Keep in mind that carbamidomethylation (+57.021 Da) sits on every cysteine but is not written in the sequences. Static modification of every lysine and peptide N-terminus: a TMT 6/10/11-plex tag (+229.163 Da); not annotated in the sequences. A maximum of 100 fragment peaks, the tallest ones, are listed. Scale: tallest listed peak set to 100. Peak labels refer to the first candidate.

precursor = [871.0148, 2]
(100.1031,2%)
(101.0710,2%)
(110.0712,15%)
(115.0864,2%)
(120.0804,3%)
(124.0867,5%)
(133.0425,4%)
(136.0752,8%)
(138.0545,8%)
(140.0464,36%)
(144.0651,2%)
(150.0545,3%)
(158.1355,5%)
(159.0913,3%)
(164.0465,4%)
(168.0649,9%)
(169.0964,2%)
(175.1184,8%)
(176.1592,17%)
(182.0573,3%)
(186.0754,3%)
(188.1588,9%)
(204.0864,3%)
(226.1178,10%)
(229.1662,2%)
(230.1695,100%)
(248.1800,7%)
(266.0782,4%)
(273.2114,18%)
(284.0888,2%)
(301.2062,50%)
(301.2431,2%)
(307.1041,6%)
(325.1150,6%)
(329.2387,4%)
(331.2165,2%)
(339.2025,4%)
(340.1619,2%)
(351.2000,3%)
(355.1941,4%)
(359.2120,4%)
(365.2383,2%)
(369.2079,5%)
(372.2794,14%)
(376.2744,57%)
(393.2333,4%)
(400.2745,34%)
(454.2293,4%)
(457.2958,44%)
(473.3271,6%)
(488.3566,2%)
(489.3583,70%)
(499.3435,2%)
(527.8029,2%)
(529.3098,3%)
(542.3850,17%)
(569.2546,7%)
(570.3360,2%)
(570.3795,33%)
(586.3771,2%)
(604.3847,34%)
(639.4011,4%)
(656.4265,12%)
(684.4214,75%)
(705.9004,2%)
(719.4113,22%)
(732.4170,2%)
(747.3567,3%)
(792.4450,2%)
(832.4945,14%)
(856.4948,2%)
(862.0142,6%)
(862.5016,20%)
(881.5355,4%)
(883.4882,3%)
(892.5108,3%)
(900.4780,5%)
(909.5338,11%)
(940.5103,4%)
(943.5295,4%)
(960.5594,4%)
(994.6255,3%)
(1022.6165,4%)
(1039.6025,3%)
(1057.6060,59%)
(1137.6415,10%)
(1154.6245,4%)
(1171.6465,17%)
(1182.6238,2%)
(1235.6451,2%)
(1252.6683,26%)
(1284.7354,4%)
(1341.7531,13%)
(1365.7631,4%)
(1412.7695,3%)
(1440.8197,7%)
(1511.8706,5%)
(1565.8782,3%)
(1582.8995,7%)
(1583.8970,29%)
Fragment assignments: 376.2744 y(1) +K | 489.3583 y(2) +I | 604.3847 y(3) +D | 719.4113 y(4) +D | 832.4945 y(5) +I | 960.5594 y(6) +Q | 1057.6060 y(7) +P | 529.3098 y(7)++ | 1171.6465 y(8) +N | 1284.7354 y(9) +L | 1341.7531 y(10) +G | 1440.8197 y(11) +V | 301.2062 b(1) +A | 400.2745 b(2) +V | 457.2958 b(3) +G | 570.3795 b(4) +L | 684.4214 b(5) +N | 909.5338 b(7) +PQ | 1022.6165 b(8) +I | 1137.6415 b(9) +D | 1252.6683 b(10) +D | 1365.7631 b(11) +I | 586.3771 y(3)-H2O | 943.5295 y(6)-NH3 | 1039.6025 y(7)-H2O | 1154.6245 y(8)-NH3 | 892.5108 b(7)-NH3 | 1235.6451 b(10)-NH3 | 273.2114 a(1) | 372.2794 a(2) | 542.3850 a(4) | 656.4265 a(5) | 881.5355 a(7) | 994.6255 a(8) | 862.0142 p-H2O++ | 862.5016 p-NH3++ | 226.1178 internal PQ | 339.2025 internal PQI | 340.1619 internal NPQ | 454.2293 internal PQID | 569.2546 internal PQIDD | 101.0710 Q immonium | 230.1695 intact tag
Assignment: AVGLNPQIDDIK (very strong, 99%)
PTMs: only the fixed ones
Molecular formula: C72[13C]8H135N17[15N]2O23
Calculated mass: 1740.0187 Da
Bond coverage: 11 of 11
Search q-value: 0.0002
Species: Nematostella vectensis
Observed mass: 1740.015 Da
Stretches of unproven order: none

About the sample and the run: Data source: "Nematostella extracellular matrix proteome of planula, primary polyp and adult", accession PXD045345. Species: Nematostella vectensis. The sample: material: decellularized mesoglea (extracellular matrix). For digestion, trypsin was used. Instrument: Q Exactive.